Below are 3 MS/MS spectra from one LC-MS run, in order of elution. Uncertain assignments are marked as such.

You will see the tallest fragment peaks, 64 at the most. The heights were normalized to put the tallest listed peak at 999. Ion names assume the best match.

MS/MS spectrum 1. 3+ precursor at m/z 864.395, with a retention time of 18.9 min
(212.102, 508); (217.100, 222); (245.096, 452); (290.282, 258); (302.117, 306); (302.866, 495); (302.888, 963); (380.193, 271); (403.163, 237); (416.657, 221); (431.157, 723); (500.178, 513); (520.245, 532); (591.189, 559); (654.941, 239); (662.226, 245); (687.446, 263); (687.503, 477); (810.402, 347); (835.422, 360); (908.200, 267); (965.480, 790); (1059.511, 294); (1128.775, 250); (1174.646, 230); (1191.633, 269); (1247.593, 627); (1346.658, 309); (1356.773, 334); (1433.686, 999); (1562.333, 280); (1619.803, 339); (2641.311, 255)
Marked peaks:
  520.245 y(6)
  835.422 y(9) +TTI
  1059.511 y(11) +SH
  1247.593 y(13) +ST
  1346.658 y(14) +V
  1433.686 y(15) +S
  1619.803 y(17) +SV
  810.402 y(17)++
  965.480 y(20)++ +PNV
  245.096 b(2) +(+26)-MS
  302.117 b(3) +G
  431.157 b(4) +E
  591.189 b(5) +C(cam)
  662.226 b(6) +A
  217.100 a(2)
  403.163 a(4)
  212.102 internal PN
Sequence: (+26)-MSGEC(cam)APNVSVSVSTSHTTISGGGSR (0.40) or anything else (0.60)

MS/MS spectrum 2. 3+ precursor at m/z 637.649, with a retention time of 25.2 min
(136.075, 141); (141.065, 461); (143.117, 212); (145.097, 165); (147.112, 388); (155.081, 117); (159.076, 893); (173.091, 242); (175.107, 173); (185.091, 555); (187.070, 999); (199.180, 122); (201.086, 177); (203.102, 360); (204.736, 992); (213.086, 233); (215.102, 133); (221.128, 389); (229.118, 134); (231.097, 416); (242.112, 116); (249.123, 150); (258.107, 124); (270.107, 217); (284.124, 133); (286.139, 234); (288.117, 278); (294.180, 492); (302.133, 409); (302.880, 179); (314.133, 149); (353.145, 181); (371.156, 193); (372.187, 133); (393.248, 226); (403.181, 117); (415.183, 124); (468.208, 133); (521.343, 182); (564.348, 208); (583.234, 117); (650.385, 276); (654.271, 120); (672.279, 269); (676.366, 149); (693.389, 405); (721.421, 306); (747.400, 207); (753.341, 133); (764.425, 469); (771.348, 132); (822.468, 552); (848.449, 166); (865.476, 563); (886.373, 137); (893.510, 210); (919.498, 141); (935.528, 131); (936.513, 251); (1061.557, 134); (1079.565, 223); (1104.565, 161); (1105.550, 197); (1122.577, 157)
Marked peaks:
  147.112 y(1) +K
  294.180 y(2) +F
  393.248 y(3) +V
  564.348 y(4) +K(carb)
  693.389 y(5) +E
  764.425 y(6) +A
  865.476 y(7) +T
  936.513 y(8) +A
  1122.577 y(10) +DA
  187.070 b(2) +GE
  288.117 b(3) +T
  676.366 y(5)-NH3
  747.400 y(6)-NH3
  848.449 y(7)-NH3
  1104.565 y(10)-H2O
  1105.550 y(10)-NH3
  270.107 b(3)-H2O
  371.156 b(4)-H2O
  672.279 b(7)-H2O
  771.348 b(8)-H2O
  886.373 b(9)-H2O
  159.076 a(2)
  145.097 internal AT-CO
  155.081 internal AT-H2O
  173.091 internal AT
  175.107 internal TT-CO
  185.091 internal TT-H2O
  201.086 internal EA
  203.102 internal TT
  213.086 internal ET-H2O
  215.102 internal VD
  231.097 internal ET
  258.107 internal DAA
  284.124 internal TEA-H2O
  286.139 internal AVD
  302.133 internal TEA
  372.187 internal AEK(carb)
  403.181 internal TTEA
  415.183 internal EAVD
Sequence: GETTTEAVDAATAEK(carb)VFK (0.90)

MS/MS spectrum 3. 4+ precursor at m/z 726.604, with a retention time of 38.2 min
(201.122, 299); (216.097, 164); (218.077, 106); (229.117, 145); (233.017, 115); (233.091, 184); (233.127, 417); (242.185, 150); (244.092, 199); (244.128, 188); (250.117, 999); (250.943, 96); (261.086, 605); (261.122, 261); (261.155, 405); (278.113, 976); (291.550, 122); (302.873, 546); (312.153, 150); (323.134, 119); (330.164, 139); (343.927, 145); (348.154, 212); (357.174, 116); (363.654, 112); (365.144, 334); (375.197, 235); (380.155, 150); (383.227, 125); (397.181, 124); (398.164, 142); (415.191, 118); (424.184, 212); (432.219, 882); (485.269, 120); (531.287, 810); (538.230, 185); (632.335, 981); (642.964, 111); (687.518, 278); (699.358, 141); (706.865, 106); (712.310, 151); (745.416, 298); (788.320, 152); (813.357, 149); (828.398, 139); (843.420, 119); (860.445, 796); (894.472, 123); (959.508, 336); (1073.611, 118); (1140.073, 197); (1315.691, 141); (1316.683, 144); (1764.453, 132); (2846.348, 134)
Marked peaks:
  261.155 y(2) +NK
  375.197 y(3) +N
  432.219 y(4) +G
  531.287 y(5) +V
  632.335 y(6) +T
  745.416 y(7) +L
  860.445 y(8) +D
  959.508 y(9) +V
  1315.691 y(12) +DQI
  1140.073 y(20)++
  278.113 b(2) +NY
  365.144 b(3) +S
  788.320 b(6) +PYY
  244.128 y(2)-NH3
  415.191 y(4)-NH3
  843.420 y(8)-NH3
  261.086 b(2)-NH3
  250.117 a(2)
  201.122 internal TV
  216.097 internal DQ-CO
  229.117 internal ID
  233.127 internal PY-CO
  242.185 internal LK
  244.092 internal DQ
  261.122 internal PY
  312.153 internal N(deam)TI-H2O
  330.164 internal N(deam)TI
  348.154 internal YSP
  357.174 internal DQI
  424.184 internal PYY
  485.269 internal LKDQ
  1316.683 y(12) M+1
Sequence: NYSPYYN(deam)TIDDLKDQIVDLTVGNNK (0.45) or NYSPYYNTIDDLKDQ(deam)IVDLTVGNNK (0.25) or NYSPYYNTIDDLKDQIVDLTVGNNK at M+1 (0.20)

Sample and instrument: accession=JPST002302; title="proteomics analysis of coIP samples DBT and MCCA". Organism of origin: Mus musculus. Sample conditions: treatment: anti-DBT antibody pull-down. Protease: trypsin. Note that the data were acquired on Q Exactive with HCD fragmentation.